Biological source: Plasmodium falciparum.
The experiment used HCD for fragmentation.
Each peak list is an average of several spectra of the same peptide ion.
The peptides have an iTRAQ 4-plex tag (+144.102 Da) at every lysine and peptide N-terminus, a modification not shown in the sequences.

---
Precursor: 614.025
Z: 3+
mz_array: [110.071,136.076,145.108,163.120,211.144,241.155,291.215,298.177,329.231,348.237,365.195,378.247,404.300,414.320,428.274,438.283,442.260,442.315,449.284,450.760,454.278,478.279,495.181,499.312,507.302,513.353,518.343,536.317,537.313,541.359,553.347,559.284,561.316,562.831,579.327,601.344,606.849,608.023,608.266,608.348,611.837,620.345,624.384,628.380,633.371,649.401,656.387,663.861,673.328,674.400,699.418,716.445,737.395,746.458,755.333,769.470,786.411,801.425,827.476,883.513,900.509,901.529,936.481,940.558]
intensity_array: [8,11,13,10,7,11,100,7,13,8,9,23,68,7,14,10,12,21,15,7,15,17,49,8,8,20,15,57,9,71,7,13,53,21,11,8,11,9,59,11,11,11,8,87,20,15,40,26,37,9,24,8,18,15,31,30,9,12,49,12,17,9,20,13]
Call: ALLADAQLMLDHLK (99%)
Formula: C77[13C]6H142N20[15N]2O22S; Backbone bonds with an ion: 12 of 13; Residues whose order the peaks leave open: A1-L2
Labelled peaks: Imm-H (110.071) | intact tag (145.108) | y1 (291.215) | b2 (329.231) | y2 (404.300) | a3 (414.320) | b3 (442.315) | y6++ (450.760) | y7++ (507.302) | b4 (513.353) | y3 (541.359) | y9++ (606.849) | precursor-H2O+++ (608.023) | precursor-NH3+++ (608.348) | b5 (628.380) | y4 (656.387) | b6 (699.418) | y5 (769.470) | b7 (827.476) | y6 (900.509) | b8 (940.558)